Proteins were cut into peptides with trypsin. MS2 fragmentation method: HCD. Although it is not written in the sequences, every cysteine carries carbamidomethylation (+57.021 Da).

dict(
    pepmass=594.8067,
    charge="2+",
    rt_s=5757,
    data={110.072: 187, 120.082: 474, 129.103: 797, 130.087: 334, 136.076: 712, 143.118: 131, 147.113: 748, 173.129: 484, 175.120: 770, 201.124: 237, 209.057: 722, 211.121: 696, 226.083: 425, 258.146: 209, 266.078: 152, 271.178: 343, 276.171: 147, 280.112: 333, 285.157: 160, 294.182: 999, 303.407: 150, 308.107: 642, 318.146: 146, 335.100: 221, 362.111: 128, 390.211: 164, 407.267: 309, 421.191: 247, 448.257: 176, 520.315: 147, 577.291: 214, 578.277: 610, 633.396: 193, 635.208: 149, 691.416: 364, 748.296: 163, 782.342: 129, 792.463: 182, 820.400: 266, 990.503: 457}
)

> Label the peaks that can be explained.
y1	147.113
y2	294.182
y3	407.267
y6	691.416
y7	792.463
b2	226.083
b8	782.342
y1-H2O	129.103
y1-NH3	130.087
y2-H2O	276.171
b2-NH3	209.057
b3-NH3	266.078
int. GNL	285.157
immonium F	120.082

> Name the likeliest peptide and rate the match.
1. (pyro)-QNGNTGNLIFK (99%)

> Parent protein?
GH23390p (Dmel\CG6028, Q95SI7), residues 222 to 232.

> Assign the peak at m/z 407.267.
m/z: 407.267 | Ion: y3 | Description: the last 3 residues (IFK), charge 1+

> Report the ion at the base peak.
m/z 294.182 is assigned as y2, that is, the last 2 residues (FK), charge 1+.

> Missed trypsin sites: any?
It has none.